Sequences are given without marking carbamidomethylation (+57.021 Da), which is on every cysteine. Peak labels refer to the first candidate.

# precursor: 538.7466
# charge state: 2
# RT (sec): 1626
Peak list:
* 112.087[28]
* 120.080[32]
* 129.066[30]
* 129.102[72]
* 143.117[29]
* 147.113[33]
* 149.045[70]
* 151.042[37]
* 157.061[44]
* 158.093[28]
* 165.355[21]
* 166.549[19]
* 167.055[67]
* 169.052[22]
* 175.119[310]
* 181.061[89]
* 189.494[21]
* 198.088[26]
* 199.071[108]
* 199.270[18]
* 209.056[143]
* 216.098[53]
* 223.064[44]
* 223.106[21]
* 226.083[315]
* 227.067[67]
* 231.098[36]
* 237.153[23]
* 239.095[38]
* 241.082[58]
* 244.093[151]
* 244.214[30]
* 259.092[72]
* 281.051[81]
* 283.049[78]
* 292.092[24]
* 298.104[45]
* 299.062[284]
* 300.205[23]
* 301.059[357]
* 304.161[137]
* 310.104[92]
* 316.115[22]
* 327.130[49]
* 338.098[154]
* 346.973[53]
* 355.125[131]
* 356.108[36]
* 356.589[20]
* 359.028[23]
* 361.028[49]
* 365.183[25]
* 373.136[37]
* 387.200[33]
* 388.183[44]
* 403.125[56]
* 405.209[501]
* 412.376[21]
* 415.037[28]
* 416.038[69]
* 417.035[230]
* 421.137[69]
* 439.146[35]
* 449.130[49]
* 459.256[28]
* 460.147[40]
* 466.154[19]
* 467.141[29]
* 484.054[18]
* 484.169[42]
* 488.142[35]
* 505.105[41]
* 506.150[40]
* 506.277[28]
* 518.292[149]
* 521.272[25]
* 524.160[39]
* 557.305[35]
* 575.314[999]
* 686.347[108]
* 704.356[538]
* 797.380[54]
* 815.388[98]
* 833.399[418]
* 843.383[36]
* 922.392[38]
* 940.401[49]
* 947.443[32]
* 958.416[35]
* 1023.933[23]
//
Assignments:
575.314 y5
704.356 y6
405.209 y3
833.399 y7
226.083 b2-H2O
175.119 y1
244.093 b2
518.292 y4
304.161 y2
355.125 b3-H2O
686.347 y6-H2O
815.388 y7-H2O
259.092 int EE
227.067 b2-NH3
241.082 int EE-H2O
216.098 a2
298.104 int EEG-H2O
388.183 y3-NH3
484.169 b4-H2O
373.136 b3
356.108 b3-NH3
231.098 int TE
557.305 y5-H2O
387.200 y3-H2O
947.443 y8
112.087 R-NH3 immonium
158.093 y1-NH3
316.115 int EEG
Ranking:
- ENEEGLTER: confident, 99%
PTMs: none; Calculated mass: 1075.4782 Da; Precursor mass error: +0.4 ppm; Explained intensity: 56%; Bond coverage: 8 of 8; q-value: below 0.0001; From protein: Long-chain-fatty-acid--CoA ligase, putative (EHI_147010, C4M8T2); Organism: Entamoeba histolytica

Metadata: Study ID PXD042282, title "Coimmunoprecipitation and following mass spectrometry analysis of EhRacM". Species of origin: Entamoeba histolytica HM-1:IMSS. Protease: trypsin. Tandem mass spectra were obtained on Orbitrap Fusion Lumos.